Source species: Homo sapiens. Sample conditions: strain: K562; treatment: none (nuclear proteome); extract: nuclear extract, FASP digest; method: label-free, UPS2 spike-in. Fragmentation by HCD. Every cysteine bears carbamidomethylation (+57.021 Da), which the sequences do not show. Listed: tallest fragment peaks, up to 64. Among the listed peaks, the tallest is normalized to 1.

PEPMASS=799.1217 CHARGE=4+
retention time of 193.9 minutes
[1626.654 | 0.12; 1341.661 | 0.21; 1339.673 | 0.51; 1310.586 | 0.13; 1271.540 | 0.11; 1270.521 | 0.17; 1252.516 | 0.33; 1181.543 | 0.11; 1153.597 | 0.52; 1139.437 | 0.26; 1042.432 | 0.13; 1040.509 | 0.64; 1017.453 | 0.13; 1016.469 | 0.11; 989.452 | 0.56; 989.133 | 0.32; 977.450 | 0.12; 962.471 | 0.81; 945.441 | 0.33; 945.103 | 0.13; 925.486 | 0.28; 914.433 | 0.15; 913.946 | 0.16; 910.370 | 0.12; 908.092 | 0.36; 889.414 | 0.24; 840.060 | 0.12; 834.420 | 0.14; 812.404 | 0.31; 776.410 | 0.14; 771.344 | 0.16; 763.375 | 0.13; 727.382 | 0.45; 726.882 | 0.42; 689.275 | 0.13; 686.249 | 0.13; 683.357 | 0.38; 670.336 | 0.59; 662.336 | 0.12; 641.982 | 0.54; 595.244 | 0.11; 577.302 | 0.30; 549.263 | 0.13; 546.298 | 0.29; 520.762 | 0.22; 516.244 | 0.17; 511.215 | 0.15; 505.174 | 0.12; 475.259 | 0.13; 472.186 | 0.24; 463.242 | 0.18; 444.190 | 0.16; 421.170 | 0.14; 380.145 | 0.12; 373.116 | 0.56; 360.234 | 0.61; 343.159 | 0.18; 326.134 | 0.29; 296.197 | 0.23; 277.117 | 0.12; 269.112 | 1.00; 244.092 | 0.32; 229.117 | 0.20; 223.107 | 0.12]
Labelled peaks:
m/z 360.234: y3 +GKR
m/z 475.259: y4 +D
m/z 546.298: y5 +A
m/z 683.357: y6 +H
m/z 812.404: y7 +E
m/z 925.486: y8 +I
m/z 463.242: y8 2+
m/z 1040.509: y9 +D
m/z 520.762: y9 2+
m/z 1153.597: y10 +L
m/z 577.302: y10 2+
m/z 1339.673: y11 +W
m/z 670.336: y11 2+
m/z 726.882: y12 2+ +I
m/z 776.410: y13 2+ +V
m/z 913.946: y15 2+ +CD
m/z 962.471: y16 2+ +P
m/z 641.982: y16 3+
m/z 763.375: y19 3+ +HNL
m/z 840.060: y21 3+ +DD
m/z 908.092: y23 3+ +GF
m/z 989.133: y25 3+ +DQ
m/z 229.117: b2 +EV
m/z 1270.521: b11
m/z 326.134: b3-H2O
m/z 511.215: b5-H2O
m/z 1139.437: b10-H2O
m/z 1252.516: b11-H2O
m/z 244.092: internal-DQ
m/z 343.159: internal-VDQ
m/z 373.116: internal-PCD
m/z 472.186: internal-PCDV
m/z 771.344: internal-PCDVIW
m/z 727.382: y12 2+ isotope
Likeliest peptide: EVDQGFDDHNLPCDVIWLDIEHADGKR, almost certain
Molecular formula: C138H205N39O47S
Theoretical neutral mass: 3192.4571 Da
Explained intensity: 67%
From protein: Neutral alpha-glucosidase AB (GANAB, Q14697)
Species: Homo sapiens
Neutral mass: 3192.458 Da